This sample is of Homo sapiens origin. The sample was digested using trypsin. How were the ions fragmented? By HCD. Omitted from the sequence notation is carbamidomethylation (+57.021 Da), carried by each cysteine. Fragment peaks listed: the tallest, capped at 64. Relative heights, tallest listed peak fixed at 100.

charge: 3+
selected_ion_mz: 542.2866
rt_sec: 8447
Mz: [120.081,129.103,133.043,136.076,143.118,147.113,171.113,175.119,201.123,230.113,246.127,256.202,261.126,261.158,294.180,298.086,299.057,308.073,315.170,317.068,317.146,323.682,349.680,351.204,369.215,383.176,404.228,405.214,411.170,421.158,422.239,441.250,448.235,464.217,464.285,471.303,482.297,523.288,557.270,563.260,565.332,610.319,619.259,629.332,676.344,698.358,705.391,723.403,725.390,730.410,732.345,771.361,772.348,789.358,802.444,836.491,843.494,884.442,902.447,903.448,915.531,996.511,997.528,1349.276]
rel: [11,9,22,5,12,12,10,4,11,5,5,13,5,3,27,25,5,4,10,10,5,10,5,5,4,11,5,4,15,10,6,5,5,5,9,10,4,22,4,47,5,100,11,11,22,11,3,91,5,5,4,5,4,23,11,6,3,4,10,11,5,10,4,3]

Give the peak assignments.
120.081 Imm-F; 129.103 y1-H2O; 133.043 Imm-C(cam); 143.118 a2; 147.113 y1; 171.113 b2; 201.123 internal LS; 230.113 internal TQ; 261.126 internal LM(+15.99); 294.180 y2; 308.073 internal M(+15.99)C; 317.146 internal STQ; 351.204 b4-H2O; 369.215 b4; 404.228 y3-H2O; 405.214 y3-NH3; 421.158 internal LM(+15.99)C; 422.239 y3; 464.285 b5-H2O; 482.297 b5; 523.288 y4; 565.332 b6-CH4SO; 610.319 y5; 619.259 internal PTLM(+15.99)C; 629.332 b6; 705.391 y6-H2O; 723.403 y6; 732.345 internal PTLM(+15.99)CL; 789.358 b7; 836.491 y7; 884.442 b8-H2O; 902.447 b8; 903.448 b8 M+1; 996.511 y8; 997.528 b9-H2O

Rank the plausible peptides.
LGPTLM(+15.99)CLLSTQFK, almost certain

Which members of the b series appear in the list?
b2, b4, b5, b6, b7 and b8.

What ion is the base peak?
m/z 610.319: y5, the last 5 residues (STQFK), charge 1+.

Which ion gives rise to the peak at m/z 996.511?
m/z: 996.511 | Ion: y8 | Description: the last 8 residues (CLLSTQFK), charge 1+

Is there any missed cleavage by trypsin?
Count: 0.